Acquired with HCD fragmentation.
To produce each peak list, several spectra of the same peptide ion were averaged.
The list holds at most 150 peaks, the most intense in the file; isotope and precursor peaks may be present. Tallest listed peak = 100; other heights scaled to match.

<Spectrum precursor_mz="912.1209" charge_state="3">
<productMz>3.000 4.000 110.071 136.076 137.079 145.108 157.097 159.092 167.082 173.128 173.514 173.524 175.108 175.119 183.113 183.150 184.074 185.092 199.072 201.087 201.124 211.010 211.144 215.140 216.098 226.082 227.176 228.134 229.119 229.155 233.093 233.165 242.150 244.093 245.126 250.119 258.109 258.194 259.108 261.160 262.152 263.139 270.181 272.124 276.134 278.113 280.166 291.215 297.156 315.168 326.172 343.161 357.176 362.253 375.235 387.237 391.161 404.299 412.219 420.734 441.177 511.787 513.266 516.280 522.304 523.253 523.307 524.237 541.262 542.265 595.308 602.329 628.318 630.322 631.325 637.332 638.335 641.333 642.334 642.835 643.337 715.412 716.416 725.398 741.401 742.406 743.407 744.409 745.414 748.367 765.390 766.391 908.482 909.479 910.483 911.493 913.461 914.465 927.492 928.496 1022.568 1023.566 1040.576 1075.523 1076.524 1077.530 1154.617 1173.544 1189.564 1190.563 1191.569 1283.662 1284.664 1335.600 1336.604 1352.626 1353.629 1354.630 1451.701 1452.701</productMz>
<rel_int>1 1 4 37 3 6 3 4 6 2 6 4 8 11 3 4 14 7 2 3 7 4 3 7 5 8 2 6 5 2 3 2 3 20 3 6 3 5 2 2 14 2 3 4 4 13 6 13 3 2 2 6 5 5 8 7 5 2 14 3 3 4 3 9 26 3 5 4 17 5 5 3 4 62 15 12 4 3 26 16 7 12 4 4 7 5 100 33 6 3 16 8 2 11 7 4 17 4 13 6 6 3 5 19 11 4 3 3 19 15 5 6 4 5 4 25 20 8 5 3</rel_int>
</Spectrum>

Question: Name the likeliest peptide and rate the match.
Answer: [iTRAQ4plex]-IEENLPSLNEVYNYFQDFLSR, probability 99%

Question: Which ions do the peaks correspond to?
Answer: 175.119 y1; 262.152 y2; 375.235 y3; 522.304 y4; 637.332 y5; 765.390 y6; 1075.523 y8; 1189.564 y9; 1352.626 y10; 1451.701 y11; 258.194 b1; 387.237 b2; 516.280 b3; 630.322 b4; 743.407 b5; 927.492 b7; 1040.576 b8; 1154.617 b9; 1283.662 b10; 245.126 y2-NH3; 748.367 y6-NH3; 1335.600 y10-NH3; 725.398 b5-H2O; 909.479 b7-H2O; 1022.568 b8-H2O; 602.329 a4; 715.412 a5; 157.097 int. PS-CO; 167.082 int. PS-H2O; 173.128 int. SL-CO; 183.113 int. SL-H2O; 183.150 int. LP-CO; 185.092 int. PS; 201.124 int. SL; 211.144 int. LP; 216.098 int. EN-CO; 226.082 int. EN-H2O; 228.134 int. NL; 229.119 int. EV; 233.165 int. FL-CO; 244.093 int. EN; 250.119 int. YN-CO; 261.160 int. FL; 263.139 int. VY; 276.134 int. FQ; 278.113 int. YN; 297.156 int. SLN-H2O; 315.168 int. SLN; 343.161 int. NEV; 357.176 int. ENL; 391.161 int. FQD; 412.219 int. NLPS; 441.177 int. YNY; 541.262 int. PSLNE; 136.076 Y immonium; 145.108 intact tag; 137.079 Y immonium 13C; 523.307 y4 13C; 542.265 int. PSLNE 13C; 631.325 b4 13C; 638.335 y5 13C; 716.416 a5 13C; 744.409 b5 13C; 745.414 b5 13C2; 766.391 y6 13C; 910.483 b7-H2O 13C; 911.493 b7-H2O 13C2; 928.496 b7 13C; 1023.566 b8-H2O 13C; 1076.524 y8 13C; 1077.530 y8 13C2; 1190.563 y9 13C; 1191.569 y9 13C2; 1284.664 b10 13C; 1336.604 y10-NH3 13C; 1353.629 y10 13C; 1354.630 y10 13C2; 1452.701 y11 13C

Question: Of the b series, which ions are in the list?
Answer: b1, b2, b3, b4, b5, b7, b8, b9 and b10.

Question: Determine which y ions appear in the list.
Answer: y1, y2, y3, y4, y5, y6, y8, y9, y10 and y11.